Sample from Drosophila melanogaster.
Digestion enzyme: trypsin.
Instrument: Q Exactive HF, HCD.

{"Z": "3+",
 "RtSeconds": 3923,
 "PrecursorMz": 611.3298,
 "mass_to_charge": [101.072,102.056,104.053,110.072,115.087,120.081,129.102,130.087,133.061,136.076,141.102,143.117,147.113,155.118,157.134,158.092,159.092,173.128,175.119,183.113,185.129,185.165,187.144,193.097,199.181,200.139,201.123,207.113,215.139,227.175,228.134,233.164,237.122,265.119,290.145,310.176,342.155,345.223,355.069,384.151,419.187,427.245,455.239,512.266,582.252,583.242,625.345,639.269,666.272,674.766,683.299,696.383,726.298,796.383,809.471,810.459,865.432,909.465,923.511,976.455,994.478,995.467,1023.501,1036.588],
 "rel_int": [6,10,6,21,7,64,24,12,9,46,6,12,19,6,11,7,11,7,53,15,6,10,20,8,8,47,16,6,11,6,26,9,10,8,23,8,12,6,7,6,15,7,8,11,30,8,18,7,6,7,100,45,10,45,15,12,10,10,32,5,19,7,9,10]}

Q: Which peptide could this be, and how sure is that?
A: {"FGHLGIAINLITYEDR": 0.99}

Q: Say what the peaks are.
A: 683.299 (y5) | 120.081 (imm. F) | 175.119 (y1) | 200.139 (internal IN-28) | 136.076 (imm. Y) | 696.383 (b7) | 796.383 (y6) | 923.511 (b9) | 582.252 (y4) | 228.134 (internal IN) | 290.145 (y2) | 110.072 (imm. H) | 187.144 (internal IT-28) | 625.345 (b6) | 419.187 (y3) | 809.471 (b8) | 342.155 (b3) | 215.139 (internal IT) | 512.266 (b5) | 157.134 (internal IA-28) | 1036.588 (b10) | 102.056 (imm. E) | 909.465 (y7) | 237.122 (internal TY-28) | 1023.501 (y8) | 199.181 (internal LI-28) | 265.119 (internal TY) | 455.239 (b4) | 158.092 (y1-17) | 427.245 (a4) | 666.272 (y5-17) | 185.129 (internal IA) | 227.175 (internal LI)

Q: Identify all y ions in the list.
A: y1, y2, y3, y4, y5, y6, y7 and y8.

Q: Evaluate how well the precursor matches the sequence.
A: By calculation the m/z is 611.3282, which means an error of +2.6 ppm.